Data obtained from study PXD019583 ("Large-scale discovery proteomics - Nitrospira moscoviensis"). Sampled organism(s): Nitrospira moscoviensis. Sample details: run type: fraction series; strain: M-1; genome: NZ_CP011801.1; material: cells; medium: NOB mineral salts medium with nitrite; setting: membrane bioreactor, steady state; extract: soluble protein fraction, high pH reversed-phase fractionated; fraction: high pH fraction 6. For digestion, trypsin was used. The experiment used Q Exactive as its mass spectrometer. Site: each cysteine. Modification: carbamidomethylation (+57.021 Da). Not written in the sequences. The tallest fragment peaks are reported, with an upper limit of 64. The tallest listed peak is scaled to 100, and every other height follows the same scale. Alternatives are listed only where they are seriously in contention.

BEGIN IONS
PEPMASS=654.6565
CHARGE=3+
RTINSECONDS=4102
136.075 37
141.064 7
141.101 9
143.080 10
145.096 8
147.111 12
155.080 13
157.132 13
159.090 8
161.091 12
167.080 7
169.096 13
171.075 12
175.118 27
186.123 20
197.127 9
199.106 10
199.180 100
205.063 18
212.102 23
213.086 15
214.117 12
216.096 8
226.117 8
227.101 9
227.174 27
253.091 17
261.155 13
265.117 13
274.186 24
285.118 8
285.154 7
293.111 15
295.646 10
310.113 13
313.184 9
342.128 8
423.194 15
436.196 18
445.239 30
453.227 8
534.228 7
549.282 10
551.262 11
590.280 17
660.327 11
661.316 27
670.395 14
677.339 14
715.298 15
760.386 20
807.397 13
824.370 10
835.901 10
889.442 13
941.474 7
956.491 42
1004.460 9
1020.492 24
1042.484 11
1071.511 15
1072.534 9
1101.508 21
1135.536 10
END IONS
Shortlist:
#1 LIEFDHTDAIFTNPSNK | highly likely
Modified residues: none
Mass error: -2.7 ppm
Backbone bonds with an ion: 7 of 16
Peak assignments: y1 +K = 147.111, y2 +N = 261.155, y4 +PS = 445.239, y6 +TN = 660.327, y7 +F = 807.397, b2 +LI = 227.174, b9 = 1042.484, y4-H2O^2 = 214.117, a2 = 199.180
Looks chimeric with: LLYELGHDPVM[Oxidation]QLTCR (3+), giving y1 = 175.118, y3 = 436.196, y4 = 549.282, y5 = 677.339, y6 = 824.370, b8 = 941.474, y8 = 1020.492